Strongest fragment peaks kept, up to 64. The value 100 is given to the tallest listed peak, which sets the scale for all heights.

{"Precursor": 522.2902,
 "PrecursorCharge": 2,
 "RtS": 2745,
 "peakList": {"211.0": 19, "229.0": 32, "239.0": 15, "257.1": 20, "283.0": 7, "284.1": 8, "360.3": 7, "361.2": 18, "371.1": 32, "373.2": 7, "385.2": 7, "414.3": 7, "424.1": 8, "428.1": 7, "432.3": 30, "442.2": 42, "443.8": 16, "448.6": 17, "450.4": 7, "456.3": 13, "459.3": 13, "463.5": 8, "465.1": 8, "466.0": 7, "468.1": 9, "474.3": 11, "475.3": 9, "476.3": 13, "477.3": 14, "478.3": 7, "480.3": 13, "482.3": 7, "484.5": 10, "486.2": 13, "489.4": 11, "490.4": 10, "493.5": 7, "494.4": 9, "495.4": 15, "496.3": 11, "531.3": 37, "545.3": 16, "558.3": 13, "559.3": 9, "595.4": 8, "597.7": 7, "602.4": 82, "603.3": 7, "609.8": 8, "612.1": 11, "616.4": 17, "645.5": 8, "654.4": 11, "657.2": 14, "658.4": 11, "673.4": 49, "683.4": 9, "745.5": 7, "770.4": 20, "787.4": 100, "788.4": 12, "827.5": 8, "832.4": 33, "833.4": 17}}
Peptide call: (ac)-DVNAAVATIK (prob. 65%)
Precursor neutral mass: 1042.566 Da
Fragment annotation: 229.0: a2, 239.0: b2-H2O, 257.1: b2, 361.2: y3, 371.1: b3, 385.2: y8-H2O++, 424.1: b4-H2O, 432.3: y4, 442.2: b4, 443.8: y9++, 531.3: y5, 595.4: b6-NH3, 602.4: y6, 603.3: y6 isotope, 673.4: y7, 683.4: b7, 770.4: y8-NH3, 787.4: y8, 788.4: y8 isotope

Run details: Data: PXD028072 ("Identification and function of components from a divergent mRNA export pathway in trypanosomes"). This one is from Trypanosoma cruzi Dm28c. Sample details: strain: Dm28c; treatment: pull-down bait TcSub2. enzyme=trypsin. MS instrument: LTQ Orbitrap XL ETD. Fragment m/z values are accurate only to about 0.5.